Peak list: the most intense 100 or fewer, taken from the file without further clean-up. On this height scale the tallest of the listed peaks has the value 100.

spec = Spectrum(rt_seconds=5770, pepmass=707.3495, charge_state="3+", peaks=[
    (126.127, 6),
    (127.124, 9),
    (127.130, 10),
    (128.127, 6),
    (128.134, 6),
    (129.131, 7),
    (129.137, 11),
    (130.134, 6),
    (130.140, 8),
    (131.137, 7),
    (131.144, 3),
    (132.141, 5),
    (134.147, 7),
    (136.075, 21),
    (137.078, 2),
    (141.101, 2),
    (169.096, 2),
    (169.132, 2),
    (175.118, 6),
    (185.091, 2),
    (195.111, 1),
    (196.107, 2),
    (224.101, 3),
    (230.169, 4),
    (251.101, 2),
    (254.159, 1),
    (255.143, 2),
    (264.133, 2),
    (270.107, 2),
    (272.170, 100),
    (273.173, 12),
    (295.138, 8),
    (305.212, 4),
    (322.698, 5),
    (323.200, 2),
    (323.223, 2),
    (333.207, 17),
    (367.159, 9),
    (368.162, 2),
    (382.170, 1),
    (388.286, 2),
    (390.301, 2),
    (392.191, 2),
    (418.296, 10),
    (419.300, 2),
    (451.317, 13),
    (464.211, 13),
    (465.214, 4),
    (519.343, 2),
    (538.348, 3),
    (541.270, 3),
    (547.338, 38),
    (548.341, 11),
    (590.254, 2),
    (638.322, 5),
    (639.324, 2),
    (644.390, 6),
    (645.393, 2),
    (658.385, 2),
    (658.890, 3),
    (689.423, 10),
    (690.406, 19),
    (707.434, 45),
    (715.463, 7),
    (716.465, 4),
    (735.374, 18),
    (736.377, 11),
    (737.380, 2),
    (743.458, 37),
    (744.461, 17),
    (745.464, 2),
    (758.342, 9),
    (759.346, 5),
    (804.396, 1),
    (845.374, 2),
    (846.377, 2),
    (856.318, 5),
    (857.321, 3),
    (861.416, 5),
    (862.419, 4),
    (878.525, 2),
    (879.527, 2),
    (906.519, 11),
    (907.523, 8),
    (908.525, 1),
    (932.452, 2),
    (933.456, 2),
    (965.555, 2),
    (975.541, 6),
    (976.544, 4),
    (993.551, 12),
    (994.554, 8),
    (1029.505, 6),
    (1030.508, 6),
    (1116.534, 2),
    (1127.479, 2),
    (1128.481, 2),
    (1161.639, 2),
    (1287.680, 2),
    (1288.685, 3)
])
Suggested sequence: [TMTpro]-LEPVYSPAGS[Phospho]PPPGDPR (near certain, 98%)
Molecular formula: C86[13C]7H144N21[15N]2O31P
Theoretical neutral mass: 2119.0312 Da
Precursor error: -2.1 ppm
Bonds covered: 12 of 16
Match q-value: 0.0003
Order not shown by the fragments: P7-A8, G9-S10, P13-D15
Annotation: 126.127 = reporter ion, 127.124 = reporter ion, 127.130 = reporter ion, 128.127 = reporter ion, 128.134 = reporter ion, 129.131 = reporter ion, 129.137 = reporter ion, 130.134 = reporter ion, 130.140 = reporter ion, 131.137 = reporter ion, 131.144 = reporter ion, 132.141 = reporter ion, 134.147 = reporter ion, 136.075 = imm Y, 137.078 = imm Y isotope, 141.101 = internal PA-CO, 169.096 = internal PA, 175.118 = y1, 185.091 = internal SP, 195.111 = internal PP, 251.101 = internal YS, 254.159 = y2-H2O, 255.143 = y2-NH3, 270.107 = internal PGD, 272.170 = y2, 273.173 = y2 isotope, 305.212 = intact tag, 367.159 = internal PPGD, 368.162 = internal PPGD isotope, 390.301 = a1, 418.296 = b1, 419.300 = b1 isotope, 464.211 = internal PPPGD, 465.214 = internal PPPGD isotope, 519.343 = a2, 541.270 = y5, 547.338 = b2, 548.341 = b2 isotope, 638.322 = y6, 639.324 = y6 isotope, 644.390 = b3, 645.393 = b3 isotope, 715.463 = a4, 716.465 = a4 isotope, 735.374 = y7, 736.377 = y7 isotope, 737.380 = y7 2nd isotope, 743.458 = b4, 744.461 = b4 isotope, 745.464 = b4 2nd isotope, 804.396 = y8-H3PO4, 861.416 = y9-H3PO4, 862.419 = y9-H3PO4 isotope, 878.525 = a5, 879.527 = a5 isotope, 906.519 = b5, 907.523 = b5 isotope, 908.525 = b5 2nd isotope, 932.452 = y10-H3PO4, 933.456 = y10-H3PO4 isotope, 965.555 = a6, 975.541 = b6-H2O, 976.544 = b6-H2O isotope, 993.551 = b6, 994.554 = b6 isotope, 1029.505 = y11-H3PO4, 1030.508 = y11-H3PO4 isotope, 1116.534 = y12-H3PO4, 1127.479 = y11, 1128.481 = y11 isotope, 1161.639 = b8, 1287.680 = b10-H3PO4, 1288.685 = b10-H3PO4 isotope

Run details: Conditions of this sample: fraction: 6. Enzymatic digestion was performed using trypsin. Precursors were fragmented using HCD.